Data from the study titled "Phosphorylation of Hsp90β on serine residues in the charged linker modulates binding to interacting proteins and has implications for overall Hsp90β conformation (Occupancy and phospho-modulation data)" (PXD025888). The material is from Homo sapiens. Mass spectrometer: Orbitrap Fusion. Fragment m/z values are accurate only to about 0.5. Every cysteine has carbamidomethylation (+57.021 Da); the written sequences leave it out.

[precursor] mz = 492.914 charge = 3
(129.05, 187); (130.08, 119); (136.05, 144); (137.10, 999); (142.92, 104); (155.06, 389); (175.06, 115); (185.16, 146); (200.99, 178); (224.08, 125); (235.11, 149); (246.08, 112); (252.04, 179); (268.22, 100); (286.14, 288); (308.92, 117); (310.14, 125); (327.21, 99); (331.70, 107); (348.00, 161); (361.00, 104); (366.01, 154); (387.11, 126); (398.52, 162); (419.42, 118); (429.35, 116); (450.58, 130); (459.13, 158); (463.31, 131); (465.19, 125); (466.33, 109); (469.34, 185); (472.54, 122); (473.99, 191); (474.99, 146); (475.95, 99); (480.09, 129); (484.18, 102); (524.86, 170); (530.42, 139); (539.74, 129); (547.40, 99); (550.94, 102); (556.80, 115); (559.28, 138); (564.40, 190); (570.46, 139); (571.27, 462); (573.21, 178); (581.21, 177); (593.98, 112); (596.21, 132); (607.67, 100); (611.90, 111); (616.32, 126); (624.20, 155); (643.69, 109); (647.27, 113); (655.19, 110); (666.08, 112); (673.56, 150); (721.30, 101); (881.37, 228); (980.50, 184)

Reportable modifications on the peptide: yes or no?
Yes: a heavy SILAC label on K8 and a heavy SILAC label on K13.

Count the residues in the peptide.
13 residues.

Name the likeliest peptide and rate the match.
1) MNNHVSSK(+8)PSTMK(+8)	99%

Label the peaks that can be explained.
m/z 155.06: y1+
m/z 286.14: y2+
m/z 387.11: y3+
m/z 571.27: y5+
m/z 881.37: y8+
m/z 980.50: y9+
m/z 559.28: y10++
m/z 616.32: y11++
m/z 673.56: y12++
m/z 246.08: b2+
m/z 137.10: y1-H2O+
m/z 480.09: b4-NH3+
m/z 596.21: b5+ or b11++

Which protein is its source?
Fatty acid CoA ligase Acsl3 (ACSL3, O95573), residues 1 to 13.

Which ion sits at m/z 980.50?
The peak at m/z 980.50 is y9+: the last 9 residues (VSSKPSTMK), charge 1+.